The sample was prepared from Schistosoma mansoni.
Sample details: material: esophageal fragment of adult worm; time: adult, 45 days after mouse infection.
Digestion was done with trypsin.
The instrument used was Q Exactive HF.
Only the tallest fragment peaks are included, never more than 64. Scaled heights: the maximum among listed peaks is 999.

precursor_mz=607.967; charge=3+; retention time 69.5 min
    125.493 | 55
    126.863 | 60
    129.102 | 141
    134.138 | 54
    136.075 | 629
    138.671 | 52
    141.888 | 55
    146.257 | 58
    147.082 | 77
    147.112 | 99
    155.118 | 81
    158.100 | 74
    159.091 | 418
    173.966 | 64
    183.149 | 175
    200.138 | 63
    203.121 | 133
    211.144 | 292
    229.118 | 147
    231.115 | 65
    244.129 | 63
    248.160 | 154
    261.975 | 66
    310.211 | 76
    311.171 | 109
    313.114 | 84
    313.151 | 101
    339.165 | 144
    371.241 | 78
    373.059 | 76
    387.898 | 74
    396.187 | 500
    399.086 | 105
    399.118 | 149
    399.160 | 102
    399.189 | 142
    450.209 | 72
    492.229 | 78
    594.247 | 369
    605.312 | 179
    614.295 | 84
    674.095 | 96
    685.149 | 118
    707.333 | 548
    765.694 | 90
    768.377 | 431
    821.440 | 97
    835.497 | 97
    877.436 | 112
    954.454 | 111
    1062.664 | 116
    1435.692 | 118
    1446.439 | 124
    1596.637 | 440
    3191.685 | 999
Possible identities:
#1 IDPLVDSQWYLDETK [0.99]
Formula: C83H124N18O28
Monoisotopic mass: 1820.8832 Da
Matched intensity: 27%
Matched peaks: 147.11 -> y1, 248.16 -> y2, 492.23 -> y4, 605.31 -> y5, 768.38 -> y6, 954.45 -> y7, 229.12 -> b2, 129.10 -> y1-H2O, 310.21 -> int(PLV), 136.08 -> Imm-Y, 159.09 -> Imm-W